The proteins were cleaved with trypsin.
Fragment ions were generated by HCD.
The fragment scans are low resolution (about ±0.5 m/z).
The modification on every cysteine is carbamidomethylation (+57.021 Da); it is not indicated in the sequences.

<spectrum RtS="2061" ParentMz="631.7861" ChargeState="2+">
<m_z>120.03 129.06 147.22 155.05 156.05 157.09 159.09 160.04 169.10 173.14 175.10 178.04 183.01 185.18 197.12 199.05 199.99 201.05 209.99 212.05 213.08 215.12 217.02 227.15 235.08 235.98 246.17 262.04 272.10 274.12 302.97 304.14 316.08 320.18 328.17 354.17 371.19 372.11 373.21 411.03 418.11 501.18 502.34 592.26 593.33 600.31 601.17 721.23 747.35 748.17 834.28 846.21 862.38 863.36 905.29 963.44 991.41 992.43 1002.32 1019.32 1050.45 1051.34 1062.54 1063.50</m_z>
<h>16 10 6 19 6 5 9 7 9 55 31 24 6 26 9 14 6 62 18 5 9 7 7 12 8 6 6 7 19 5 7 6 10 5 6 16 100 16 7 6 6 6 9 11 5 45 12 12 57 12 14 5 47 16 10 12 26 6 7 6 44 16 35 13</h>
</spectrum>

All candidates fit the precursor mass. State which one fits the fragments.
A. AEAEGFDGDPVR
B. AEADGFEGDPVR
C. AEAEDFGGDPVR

Candidate C. Number of matched b and y ions: 8 for A, 7 for B and 10 for C.

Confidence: near certain
Fragment annotation: 120.03: immonium F, 173.14: a2, 175.10: y1, 183.01: b2-H2O, 201.05: b2, 272.10: b3, 274.12: y2, 354.17: y3-NH3, 371.19: y3, 372.11: y3 iso1, 600.31: y6, 601.17: y6 iso1, 747.35: y7, 748.17: y7 iso1, 862.38: y8, 863.36: y8 iso1, 991.41: y9, 992.43: y9 iso1, 1062.54: y10, 1063.50: y10 iso1